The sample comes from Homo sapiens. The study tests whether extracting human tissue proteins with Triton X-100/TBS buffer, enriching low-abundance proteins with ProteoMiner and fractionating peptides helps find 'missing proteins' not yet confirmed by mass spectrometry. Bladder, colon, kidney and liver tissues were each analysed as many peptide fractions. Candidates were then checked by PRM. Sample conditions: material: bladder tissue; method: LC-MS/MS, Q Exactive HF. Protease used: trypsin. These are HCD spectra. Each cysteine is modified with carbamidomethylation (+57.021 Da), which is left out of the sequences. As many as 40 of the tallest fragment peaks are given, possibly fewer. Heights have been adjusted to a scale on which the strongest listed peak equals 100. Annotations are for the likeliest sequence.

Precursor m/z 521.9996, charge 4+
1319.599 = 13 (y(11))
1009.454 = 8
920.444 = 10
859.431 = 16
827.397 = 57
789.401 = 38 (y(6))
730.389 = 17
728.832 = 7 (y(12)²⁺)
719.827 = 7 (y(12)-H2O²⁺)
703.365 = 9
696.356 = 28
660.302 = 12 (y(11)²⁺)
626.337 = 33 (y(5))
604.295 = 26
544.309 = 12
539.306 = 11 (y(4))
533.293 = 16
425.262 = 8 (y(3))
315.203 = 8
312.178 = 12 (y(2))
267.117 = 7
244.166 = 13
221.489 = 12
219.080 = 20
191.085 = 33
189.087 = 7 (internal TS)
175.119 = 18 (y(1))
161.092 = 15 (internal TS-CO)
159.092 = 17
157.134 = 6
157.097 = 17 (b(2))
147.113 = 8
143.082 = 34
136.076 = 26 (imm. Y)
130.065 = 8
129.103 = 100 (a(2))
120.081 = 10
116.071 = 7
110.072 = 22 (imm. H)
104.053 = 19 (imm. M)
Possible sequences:
1. GVTSNAVHPGNMMYSNIHR (confidence 99%)
Modified residues: none
Molecular formula: C87H137N29O27S2
Monoisotopic mass: 2083.9680 Da
Mass error: +0.6 ppm
Share of listed intensity explained: 49%
Taxon: Homo sapiens
Stretches of unproven order: G1-V2, T3-V7, P9-M13